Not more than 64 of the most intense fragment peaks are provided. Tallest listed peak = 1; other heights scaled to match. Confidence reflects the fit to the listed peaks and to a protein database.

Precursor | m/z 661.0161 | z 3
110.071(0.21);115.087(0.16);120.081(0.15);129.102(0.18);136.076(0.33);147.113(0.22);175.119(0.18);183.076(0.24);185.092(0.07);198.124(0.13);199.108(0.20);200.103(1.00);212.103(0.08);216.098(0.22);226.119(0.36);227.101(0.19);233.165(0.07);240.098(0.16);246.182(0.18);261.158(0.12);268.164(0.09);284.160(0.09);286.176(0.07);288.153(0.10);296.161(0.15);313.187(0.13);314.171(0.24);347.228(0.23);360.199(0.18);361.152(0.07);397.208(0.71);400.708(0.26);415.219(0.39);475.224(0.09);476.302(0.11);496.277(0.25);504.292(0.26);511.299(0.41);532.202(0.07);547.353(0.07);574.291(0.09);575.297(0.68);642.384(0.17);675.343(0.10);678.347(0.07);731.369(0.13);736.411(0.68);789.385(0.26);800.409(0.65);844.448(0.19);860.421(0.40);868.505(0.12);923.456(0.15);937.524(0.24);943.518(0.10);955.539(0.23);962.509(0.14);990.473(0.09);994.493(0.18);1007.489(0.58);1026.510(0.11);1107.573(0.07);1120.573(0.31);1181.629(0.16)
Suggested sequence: LGPVHPGPLSPEPQPM(ox)GVR (prob. 90%)
Formula: C88H141N25O25S; Monoisotopic mass: 1980.0251 Da; Mass error: +0.7 ppm; Matched intensity: 32%; Bond coverage: 7 of 18; Protein: Type 1 phosphatidylinositol 4,5-bisphosphate 4-phosphatase (PIP4P1, Q86T03); Protein positions: 153-171; Residues whose order the peaks leave open: L1-P3, V4-H5, P6-L9, P11-E12, P13-Q14, P15-V18
What each peak is: 110.07 = imm(H), 175.12 = y1, 268.16 = b3, 288.15 = y5^2+, 400.71 = y7^2+, 476.30 = a5, 504.29 = b5, 511.30 = y5-64, 575.30 = y5, 736.41 = y7-64, 800.41 = y7, 868.51 = b9, 937.52 = b10-18, 955.54 = b10, 962.51 = y9-64, 1026.51 = y9, 1181.63 = b12

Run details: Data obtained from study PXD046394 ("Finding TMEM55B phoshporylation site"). The sample comes from Homo sapiens. The enzyme used for digestion was trypsin. Note that the data were acquired on Orbitrap Fusion Lumos with HCD fragmentation.